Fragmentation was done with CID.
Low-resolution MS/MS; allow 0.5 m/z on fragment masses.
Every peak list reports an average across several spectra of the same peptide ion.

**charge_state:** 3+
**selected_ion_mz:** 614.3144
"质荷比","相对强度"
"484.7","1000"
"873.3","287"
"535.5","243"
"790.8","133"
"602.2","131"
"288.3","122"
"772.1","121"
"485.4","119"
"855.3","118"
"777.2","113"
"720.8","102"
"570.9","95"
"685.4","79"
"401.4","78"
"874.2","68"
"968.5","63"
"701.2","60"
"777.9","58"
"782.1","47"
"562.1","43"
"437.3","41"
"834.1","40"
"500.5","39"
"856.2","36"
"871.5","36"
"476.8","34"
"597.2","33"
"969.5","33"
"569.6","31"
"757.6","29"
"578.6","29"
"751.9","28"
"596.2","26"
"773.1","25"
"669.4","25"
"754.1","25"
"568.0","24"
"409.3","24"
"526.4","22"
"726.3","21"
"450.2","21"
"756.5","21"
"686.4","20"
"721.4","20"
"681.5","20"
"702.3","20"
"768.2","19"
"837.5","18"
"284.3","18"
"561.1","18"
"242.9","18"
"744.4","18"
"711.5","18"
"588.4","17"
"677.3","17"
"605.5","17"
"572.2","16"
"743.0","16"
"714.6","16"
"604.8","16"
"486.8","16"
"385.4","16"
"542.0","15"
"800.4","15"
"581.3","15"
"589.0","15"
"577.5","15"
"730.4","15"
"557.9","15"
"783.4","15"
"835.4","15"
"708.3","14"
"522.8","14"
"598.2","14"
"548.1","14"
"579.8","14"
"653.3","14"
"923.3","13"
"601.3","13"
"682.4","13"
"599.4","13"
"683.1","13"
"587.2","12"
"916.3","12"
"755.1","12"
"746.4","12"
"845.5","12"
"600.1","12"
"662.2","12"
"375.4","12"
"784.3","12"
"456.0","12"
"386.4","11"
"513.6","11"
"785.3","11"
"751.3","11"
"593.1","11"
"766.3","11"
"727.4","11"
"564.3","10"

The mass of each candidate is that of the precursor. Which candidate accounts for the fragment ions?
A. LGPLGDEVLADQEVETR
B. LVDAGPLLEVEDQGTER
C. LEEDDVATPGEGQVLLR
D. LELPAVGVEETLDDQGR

Answer: C (LEEDDVATPGEGQVLLR).

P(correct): 0.99
Fragment annotation: y2 288.3, y3 401.4, b8(2+) 437.3, y9(2+) 484.7, y4 500.5, y10(2+) 535.5, y11(2+) 570.9, b5 602.2, y6 685.4, y6+i 686.4, b6 701.2, b6+i 702.3, b14(2+) 720.8, b7 772.1, b7+i 773.1, b15(2+) 777.2, y15-18(2+) 790.8, b16(2+) 834.1, b8-18 or y16-18(2+) 855.3, y8 871.5, b8 873.3, b8+i 874.2, y9 968.5, y9+i 969.5